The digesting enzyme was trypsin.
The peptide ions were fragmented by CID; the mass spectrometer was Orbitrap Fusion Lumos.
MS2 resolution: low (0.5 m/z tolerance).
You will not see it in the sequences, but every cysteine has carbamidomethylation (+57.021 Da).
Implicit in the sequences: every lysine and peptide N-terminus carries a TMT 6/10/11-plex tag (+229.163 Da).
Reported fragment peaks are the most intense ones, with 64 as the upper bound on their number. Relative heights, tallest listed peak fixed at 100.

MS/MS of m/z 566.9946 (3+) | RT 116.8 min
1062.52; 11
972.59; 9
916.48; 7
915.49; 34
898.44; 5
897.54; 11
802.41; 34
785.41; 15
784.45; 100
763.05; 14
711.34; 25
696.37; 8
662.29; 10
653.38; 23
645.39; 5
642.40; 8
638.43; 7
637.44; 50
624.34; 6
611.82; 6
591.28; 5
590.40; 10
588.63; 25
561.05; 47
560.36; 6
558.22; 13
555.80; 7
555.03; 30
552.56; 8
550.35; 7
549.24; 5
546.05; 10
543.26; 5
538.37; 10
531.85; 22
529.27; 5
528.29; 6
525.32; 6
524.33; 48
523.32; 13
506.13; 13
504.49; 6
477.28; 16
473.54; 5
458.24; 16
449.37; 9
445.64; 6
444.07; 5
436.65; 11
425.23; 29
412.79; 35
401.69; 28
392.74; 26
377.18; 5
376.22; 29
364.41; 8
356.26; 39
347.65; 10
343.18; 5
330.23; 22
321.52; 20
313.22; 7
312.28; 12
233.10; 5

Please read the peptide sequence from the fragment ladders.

Given a precursor m/z of 566.9946 and a charge of 3+, the neutral mass equals 1697.962 Da.

y-ion series, C-terminus onward, starting at 19.018 (water plus a proton):
y2 312.28: +293.26 = a gap consistent with H + R
y3 425.23: +112.95 = L/I
y4 524.33: +99.10 = V
y5 637.44: +113.11 = L/I
y6 784.45: +147.01 = F
y7 897.54: +113.09 = L/I
Remainder from the last y ion to MH+: 801.43 = unidentified residues

Starting from a proton (1.007), the b series reads from the N-terminus:
b1 343.18: +342.17 = L/I with the terminal +229.16
b3 528.29: +185.11 = a gap consistent with A + N, or G + Q
b4 642.40: +114.11 = N
b5 802.41: +160.01 = C(+57.02)
b6 915.49: +113.08 = L/I
b7 1062.52: +147.03 = F

The steps fix L(185.11 Da)NCLFLVL(293.26 Da), where a mass stands for residues that they leave open. Any L could be I.

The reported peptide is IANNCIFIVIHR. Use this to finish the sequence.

AN accounts for the 185.11 gap (calc. 185.080).
HR accounts for the 293.26 gap (calc. 293.160).
Peptide mass: 1697.960 Da (calculated).

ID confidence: 99%
Annotation: 784.45: y6 | 637.44: y5 | 524.33: y4 | 561.05: parent-H2O+++ | 802.41: b5 | 915.49: b6 | 425.23: y3 | 392.74: y6++ | 588.63: b8++ | 531.85: b7++ | 458.24: b6++ | 763.05: b11++ | 312.28: y2 | 897.54: y7 | 1062.52: b7 | 449.37: y7++ or b6-H2O++ | 642.40: b4 | 638.43: y5 M+1 | 916.48: b6 M+1 | 525.32: y4 M+1 | 624.34: b4-H2O | 528.29: b3 | 343.18: b1